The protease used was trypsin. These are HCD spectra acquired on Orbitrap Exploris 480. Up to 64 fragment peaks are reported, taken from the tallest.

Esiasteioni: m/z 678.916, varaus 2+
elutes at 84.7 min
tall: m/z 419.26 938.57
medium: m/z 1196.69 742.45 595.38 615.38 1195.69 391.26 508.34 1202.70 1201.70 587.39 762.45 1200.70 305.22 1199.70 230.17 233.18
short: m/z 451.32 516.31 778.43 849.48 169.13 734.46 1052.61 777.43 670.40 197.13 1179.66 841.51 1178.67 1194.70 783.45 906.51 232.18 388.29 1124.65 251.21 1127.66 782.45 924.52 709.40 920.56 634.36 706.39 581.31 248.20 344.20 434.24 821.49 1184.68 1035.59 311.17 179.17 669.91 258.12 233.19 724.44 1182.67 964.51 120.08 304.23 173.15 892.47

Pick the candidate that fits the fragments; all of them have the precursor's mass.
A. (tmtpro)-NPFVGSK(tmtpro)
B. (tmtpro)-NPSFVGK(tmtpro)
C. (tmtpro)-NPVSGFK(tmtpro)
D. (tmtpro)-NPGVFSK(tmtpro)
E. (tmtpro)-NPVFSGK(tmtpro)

(tmtpro)-NPVFSGK(tmtpro), choice E.

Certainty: confident
Annotation:
451.32 y1
508.34 y2
595.38 y3
742.45 y4
841.51 y5
938.57 y6
419.26 b1
516.31 b2
615.38 b3
762.45 b4
849.48 b5
906.51 b6
724.44 y4-18
920.56 y6-18
391.26 a1
587.39 a3
734.46 a4
821.49 a5
669.91 precursor-18^2
670.40 precursor-17^2
169.13 internal-PV-28
197.13 internal-PV
344.20 internal-PVF
120.08 imm. F
305.22 tag ion